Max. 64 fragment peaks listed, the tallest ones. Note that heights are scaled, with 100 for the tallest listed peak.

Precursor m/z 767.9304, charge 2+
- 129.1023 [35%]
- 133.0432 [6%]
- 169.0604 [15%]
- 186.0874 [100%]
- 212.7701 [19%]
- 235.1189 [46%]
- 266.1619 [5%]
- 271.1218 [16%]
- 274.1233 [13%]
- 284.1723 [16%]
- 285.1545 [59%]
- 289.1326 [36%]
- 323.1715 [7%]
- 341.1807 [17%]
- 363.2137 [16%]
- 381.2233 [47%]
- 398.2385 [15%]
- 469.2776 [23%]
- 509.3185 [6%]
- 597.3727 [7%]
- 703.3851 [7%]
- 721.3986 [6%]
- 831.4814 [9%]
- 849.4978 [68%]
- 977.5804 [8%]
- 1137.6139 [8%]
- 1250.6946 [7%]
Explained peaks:
m/z 284.17: y2
m/z 381.22: y3
m/z 509.32: y4
m/z 849.50: y8
m/z 977.58: y9
m/z 1137.61: y10
m/z 1250.69: y11
m/z 186.09: b2
m/z 285.15: b3
m/z 398.24: b4
m/z 129.10: y1-18
m/z 266.16: y2-18
m/z 363.21: y3-18
m/z 831.48: y8-18
m/z 169.06: b2-17
m/z 235.12: internal PH
m/z 274.12: internal LC[Carbamidomethyl]
m/z 289.13: internal C[Carbamidomethyl]K
m/z 341.18: internal PGSV
m/z 469.28: internal PGSVK
m/z 133.04: C(cam) immonium
Call: GQVLC[Carbamidomethyl]KPGSVKPHK, 99%
Modified residues: carbamidomethylation on C5
From protein: Elongation factor Tu (tuf, A0A1I7ND00)
Residues: 298-311
Order not fixed by the main ion series: G1-Q2, P7-V10, H13-K14

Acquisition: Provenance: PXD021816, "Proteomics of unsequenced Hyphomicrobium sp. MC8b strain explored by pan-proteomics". Species sampled: Hyphomicrobium sp. MC8b. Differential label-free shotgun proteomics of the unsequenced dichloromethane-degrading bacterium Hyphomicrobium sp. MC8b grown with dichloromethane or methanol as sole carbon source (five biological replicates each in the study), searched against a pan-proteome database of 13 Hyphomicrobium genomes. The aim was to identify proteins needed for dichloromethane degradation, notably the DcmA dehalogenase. The sample: strain: MC8b; material: cells; medium: mineral minimal medium; time: exponential phase; genome: PRJEB40967. The protease here was trypsin. The spectra were recorded on Q Exactive HF.